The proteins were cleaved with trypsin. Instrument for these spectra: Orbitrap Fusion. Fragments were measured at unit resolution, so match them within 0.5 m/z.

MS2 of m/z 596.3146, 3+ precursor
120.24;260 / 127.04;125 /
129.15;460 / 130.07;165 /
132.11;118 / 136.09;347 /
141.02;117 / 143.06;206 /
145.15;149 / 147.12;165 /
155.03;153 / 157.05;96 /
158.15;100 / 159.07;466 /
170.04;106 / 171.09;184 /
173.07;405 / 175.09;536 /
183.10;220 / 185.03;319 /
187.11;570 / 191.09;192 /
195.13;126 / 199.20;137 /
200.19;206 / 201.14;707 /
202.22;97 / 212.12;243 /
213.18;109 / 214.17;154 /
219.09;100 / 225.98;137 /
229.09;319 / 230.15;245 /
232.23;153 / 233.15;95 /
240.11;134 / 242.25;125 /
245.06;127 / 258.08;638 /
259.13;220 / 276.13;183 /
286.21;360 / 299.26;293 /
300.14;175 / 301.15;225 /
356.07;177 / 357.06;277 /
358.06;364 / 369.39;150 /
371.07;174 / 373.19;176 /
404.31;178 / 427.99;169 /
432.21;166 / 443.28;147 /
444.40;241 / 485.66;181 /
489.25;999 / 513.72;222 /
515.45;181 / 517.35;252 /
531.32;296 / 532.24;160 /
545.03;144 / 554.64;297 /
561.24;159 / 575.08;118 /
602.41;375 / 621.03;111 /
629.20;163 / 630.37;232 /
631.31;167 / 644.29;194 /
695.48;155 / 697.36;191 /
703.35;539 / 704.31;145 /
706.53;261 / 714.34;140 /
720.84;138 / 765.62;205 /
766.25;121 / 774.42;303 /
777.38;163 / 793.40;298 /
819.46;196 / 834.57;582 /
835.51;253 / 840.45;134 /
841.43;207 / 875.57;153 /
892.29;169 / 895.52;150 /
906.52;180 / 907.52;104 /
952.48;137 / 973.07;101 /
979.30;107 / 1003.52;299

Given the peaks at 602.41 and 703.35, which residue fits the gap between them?
That is a gap of 100.94, so it matches threonine (T) (residue mass 101.05).

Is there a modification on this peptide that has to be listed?
No, none.

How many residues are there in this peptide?
19 residues long.

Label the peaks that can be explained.
175.09 y1 | 489.25 y4 | 602.41 y5 | 703.35 y6 | 774.42 y7 | 875.57 y8 | 1003.52 y10 | 173.07 b2 | 301.15 b4 | 443.28 b6 | 841.43 b10 | 212.12 b3-18 | 704.31 y6 M+1

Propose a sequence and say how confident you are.
ATGAAAEVLGATATLAQDR
Probability correct: 0.99
Next best: none found

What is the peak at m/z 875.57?
You are looking at y8 at m/z 875.57, which corresponds to the last 8 residues (TATLAQDR), charge 1+.

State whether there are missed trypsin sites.
Count: 0.

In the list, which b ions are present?
b2, b4, b6 and b10.